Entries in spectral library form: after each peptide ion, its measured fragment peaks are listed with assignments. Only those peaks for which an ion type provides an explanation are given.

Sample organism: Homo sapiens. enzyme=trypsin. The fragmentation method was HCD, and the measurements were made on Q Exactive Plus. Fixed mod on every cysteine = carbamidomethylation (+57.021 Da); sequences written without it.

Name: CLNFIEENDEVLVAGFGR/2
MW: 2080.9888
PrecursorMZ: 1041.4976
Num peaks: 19
120.081 25 Imm-F
175.119 9 y1+
232.142 20 y2+
262.120 8 int. NF
375.203 7 int. LNF
379.208 12 y3+
436.230 53 y4+
507.269 93 y5+
606.338 63 y6+
719.421 84 y7+
818.493 26 y8+
947.533 38 y9+
1062.566 29 y10+
1176.607 43 y11+
1305.644 57 y12+
1416.680 18 y13-H2O+
1417.661 22 y13-NH3+
1434.684 100 y13+
1547.766 35 y14+
Certainty: very high, 99%

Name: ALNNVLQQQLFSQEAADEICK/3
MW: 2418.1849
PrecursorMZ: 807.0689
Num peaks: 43
120.081 100 Imm-F
130.086 10 y1-NH3+
147.113 24 y1+
157.133 31 a2+
185.128 19 b2+
216.098 27 int. SQ
229.094 13 int. NN
242.150 13 int. LQ
257.124 25 int. QQ
299.171 10 b3+
307.143 69 y2+
328.162 13 int. NNV
329.146 8 int. QEA
345.141 18 int. SQE
370.209 11 int. LQQ
413.213 16 b4+
420.227 24 y3+
441.246 14 int. LNNV
484.288 15 a5+
495.257 29 b5-NH3+
498.266 18 int. LQQQ
512.283 60 b5+
523.233 14 y9-H2O++
549.271 26 y4+
608.340 17 b6-NH3+
625.366 22 b6+
664.296 43 y5+
735.332 70 y6+
753.427 17 b7+
864.460 11 b8-NH3+
881.485 15 b8+
917.401 15 y8-H2O+
935.413 81 y8+
992.517 17 b9-NH3+
1009.540 40 b9+
1046.445 26 y9-NH3+
1063.472 29 y9+
1105.600 14 b10-NH3+
1122.626 27 b10+
1133.480 11 y10-NH3+
1150.503 94 y10+
1297.572 62 y11+
1410.656 17 y12+
Certainty: very high, 99%

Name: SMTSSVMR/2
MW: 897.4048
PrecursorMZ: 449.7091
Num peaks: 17
158.092 3 y1-NH3+
161.093 3 int. TS-CO
171.076 4 int. TS-H2O
175.119 19 y1+
189.088 3 int. TS
191.085 58 a2+
219.080 18 b2+
233.096 5 int. MT
289.133 5 y2-NH3+
306.157 3 y2+
320.127 4 b3+
397.188 8 y7-H2O++
405.229 4 y3+
440.705 11 prec-H2O++
492.260 16 y4+
579.291 32 y5+
680.339 100 y6+
Certainty: very high, 99%

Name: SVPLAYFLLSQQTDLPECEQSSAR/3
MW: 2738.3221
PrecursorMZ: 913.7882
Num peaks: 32
120.081 8 Imm-F
136.076 9 Imm-Y
159.113 15 a2+
175.119 5 y1+
183.149 6 int. PL-CO
187.108 5 b2+
211.145 6 int. PL
216.097 6 int. SQ
227.102 4 int. PE
246.156 4 y2+
282.181 10 int. PLA
344.154 4 int. SQQ
345.140 4 int. QTD
420.220 6 y4+
450.272 6 b5-H2O+
532.227 53 y9++
548.280 6 y5+
588.768 5 y10++
592.314 6 int. PLAYF
613.341 5 b6-H2O+
677.318 5 y6+
705.401 14 int. PLAYFL
760.406 7 b7-H2O+
837.345 17 y7+
873.483 7 b8-H2O+
966.401 11 y8+
986.569 4 b9-H2O+
1045.427 5 y9-H2O+
1063.446 100 y9+
1176.537 13 y10+
1291.556 9 y11+
1392.599 10 y12+
Certainty: high, 90%